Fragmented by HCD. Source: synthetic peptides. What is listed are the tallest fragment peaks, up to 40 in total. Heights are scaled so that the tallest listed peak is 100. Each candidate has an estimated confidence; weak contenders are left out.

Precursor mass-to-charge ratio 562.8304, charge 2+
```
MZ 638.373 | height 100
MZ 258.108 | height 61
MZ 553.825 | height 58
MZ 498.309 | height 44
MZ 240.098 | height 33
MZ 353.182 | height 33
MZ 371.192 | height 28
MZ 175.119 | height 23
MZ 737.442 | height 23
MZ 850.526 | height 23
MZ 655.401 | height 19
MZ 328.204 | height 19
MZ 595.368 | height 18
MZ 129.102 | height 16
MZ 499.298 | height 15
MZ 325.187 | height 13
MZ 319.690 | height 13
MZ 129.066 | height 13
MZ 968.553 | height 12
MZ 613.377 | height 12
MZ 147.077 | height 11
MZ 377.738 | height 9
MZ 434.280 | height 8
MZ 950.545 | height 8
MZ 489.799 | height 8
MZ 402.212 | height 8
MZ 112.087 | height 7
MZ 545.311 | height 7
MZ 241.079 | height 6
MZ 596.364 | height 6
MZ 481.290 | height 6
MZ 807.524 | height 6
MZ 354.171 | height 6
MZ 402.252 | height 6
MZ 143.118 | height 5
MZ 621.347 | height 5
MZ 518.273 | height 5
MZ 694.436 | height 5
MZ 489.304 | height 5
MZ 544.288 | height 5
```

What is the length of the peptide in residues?
Number of residues: 10.

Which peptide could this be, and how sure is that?
EQLVPRLGGR (prob. 0.99)

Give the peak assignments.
{"175.119": "y1", "655.401": "y6", "328.204": "y6++", "377.738": "y7++", "434.280": "y8++", "498.309": "y9++", "258.108": "b2", "371.192": "b3", "950.545": "b9", "638.373": "y6-NH3", "319.690": "y6-NH3++", "737.442": "y7-NH3", "850.526": "y8-NH3", "489.799": "y9-NH3++", "240.098": "b2-H2O", "241.079": "b2-NH3", "353.182": "b3-H2O", "553.825": "prec-H2O++", "481.290": "internal-PRLGG", "112.087": "immonium R-NH3"}

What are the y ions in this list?
y1, y6, y7, y8 and y9.

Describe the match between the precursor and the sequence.
Against the calculated m/z of 562.8304, the error is +0.1 ppm.

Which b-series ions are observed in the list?
b2, b3 and b9.